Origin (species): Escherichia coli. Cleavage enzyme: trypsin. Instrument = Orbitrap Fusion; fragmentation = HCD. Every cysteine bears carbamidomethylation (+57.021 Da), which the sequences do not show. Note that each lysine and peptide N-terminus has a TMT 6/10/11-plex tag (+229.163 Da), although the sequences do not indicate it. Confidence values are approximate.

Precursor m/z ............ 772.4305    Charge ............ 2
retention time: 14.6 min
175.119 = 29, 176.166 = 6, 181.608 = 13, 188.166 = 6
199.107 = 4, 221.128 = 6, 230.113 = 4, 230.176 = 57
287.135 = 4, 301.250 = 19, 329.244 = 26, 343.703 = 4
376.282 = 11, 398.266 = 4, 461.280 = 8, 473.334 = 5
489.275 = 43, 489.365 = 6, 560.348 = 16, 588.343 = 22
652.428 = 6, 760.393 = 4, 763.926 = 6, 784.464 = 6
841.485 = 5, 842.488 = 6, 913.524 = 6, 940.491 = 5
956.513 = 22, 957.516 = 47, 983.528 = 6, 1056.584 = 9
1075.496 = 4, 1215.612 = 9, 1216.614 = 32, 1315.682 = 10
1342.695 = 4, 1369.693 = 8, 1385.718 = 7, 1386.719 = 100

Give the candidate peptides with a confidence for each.
1. VCVPVGATQVER	very strong

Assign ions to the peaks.
* 175.119 = y1
* 230.113 = internal-GAT
* 287.135 = y2-NH3
* 301.250 = a1
* 329.244 = b1
* 461.280 = a2
* 489.275 = b2
* 560.348 = a3
* 588.343 = b3
* 760.393 = y7
* 763.926 = precursor-NH3++
* 784.464 = b5
* 841.485 = b6
* 956.513 = y9
* 1215.612 = y11

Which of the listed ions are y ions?
y1, y7, y9 and y11.